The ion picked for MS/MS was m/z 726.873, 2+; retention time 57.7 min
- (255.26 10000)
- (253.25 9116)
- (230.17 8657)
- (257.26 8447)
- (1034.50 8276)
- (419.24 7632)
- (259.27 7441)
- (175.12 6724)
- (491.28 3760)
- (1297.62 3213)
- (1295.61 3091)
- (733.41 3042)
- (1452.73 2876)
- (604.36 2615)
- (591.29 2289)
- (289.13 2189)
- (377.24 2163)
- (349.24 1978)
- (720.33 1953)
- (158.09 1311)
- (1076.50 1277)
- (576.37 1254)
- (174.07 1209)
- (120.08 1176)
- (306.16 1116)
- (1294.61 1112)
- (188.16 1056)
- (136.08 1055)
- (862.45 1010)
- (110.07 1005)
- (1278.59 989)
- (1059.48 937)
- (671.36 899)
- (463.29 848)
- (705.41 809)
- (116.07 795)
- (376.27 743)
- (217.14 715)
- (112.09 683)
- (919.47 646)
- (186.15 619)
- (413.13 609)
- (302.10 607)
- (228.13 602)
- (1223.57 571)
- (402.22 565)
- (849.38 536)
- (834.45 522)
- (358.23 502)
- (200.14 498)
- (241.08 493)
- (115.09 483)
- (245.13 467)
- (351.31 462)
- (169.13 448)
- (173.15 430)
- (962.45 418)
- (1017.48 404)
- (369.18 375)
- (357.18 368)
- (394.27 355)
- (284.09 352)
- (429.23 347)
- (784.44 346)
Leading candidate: [TMT6plex]-FNLEEGDIMR
Probability correct: 99%
Mods: a TMT 6/10/11-plex tag on the N-terminus; Chemical formula: C60[13C]4H102N15[15N]O20S; Protein: p54 protein (p54, O49927); Protein positions: 172-181; Measured neutral mass: 1451.731 Da
What each peak is:
- (255.26 10000) [?]
- (253.25 9116) [?]
- (230.17 8657) [tag ion]
- (257.26 8447) [?]
- (1034.50 8276) [b7]
- (419.24 7632) [y3]
- (259.27 7441) [?]
- (175.12 6724) [y1]
- (491.28 3760) [b2]
- (1297.62 3213) [?]
- (1295.61 3091) [?]
- (733.41 3042) [b4]
- (1452.73 2876) [prec]
- (604.36 2615) [b3]
- (591.29 2289) [y5]
- (289.13 2189) [y2-NH3]
- (377.24 2163) [b1]
- (349.24 1978) [a1]
- (720.33 1953) [y6]
- (158.09 1311) [y1-NH3]
- (1076.50 1277) [y9]
- (576.37 1254) [a3]
- (174.07 1209) [?]
- (120.08 1176) [imm F]
- (306.16 1116) [y2]
- (1294.61 1112) [?]
- (188.16 1056) [?]
- (136.08 1055) [?]
- (862.45 1010) [b5]
- (110.07 1005) [?]
- (1278.59 989) [?]
- (1059.48 937) [y9-NH3]
- (671.36 899) [?]
- (463.29 848) [a2]
- (705.41 809) [a4]
- (116.07 795) [?]
- (376.27 743) [?]
- (217.14 715) [int(IM-CO)]
- (112.09 683) [imm R-NH3]
- (919.47 646) [b6]
- (186.15 619) [?]
- (413.13 609) [?]
- (302.10 607) [int(EGD)]
- (228.13 602) [int(NL)]
- (1223.57 571) [?]
- (402.22 565) [y3-NH3]
- (849.38 536) [y7]
- (834.45 522) [a5]
- (358.23 502) [?]
- (200.14 498) [int(NL-CO)]
- (241.08 493) [?]
- (115.09 483) [?]
- (245.13 467) [int(IM)]
- (351.31 462) [?]
- (169.13 448) [?]
- (173.15 430) [?]
- (962.45 418) [y8]
- (1017.48 404) [b7-NH3]
- (369.18 375) [?]
- (357.18 368) [int(NLE)]
- (394.27 355) [?]
- (284.09 352) [int(EGD-H2O)]
- (429.23 347) [?]
- (784.44 346) [?]

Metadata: Sampled organism(s): Lathyrus oleraceus subsp. oleraceus. The sample: material: seed protein isolate. Proteins were digested with trypsin. These spectra were measured on Q Exactive.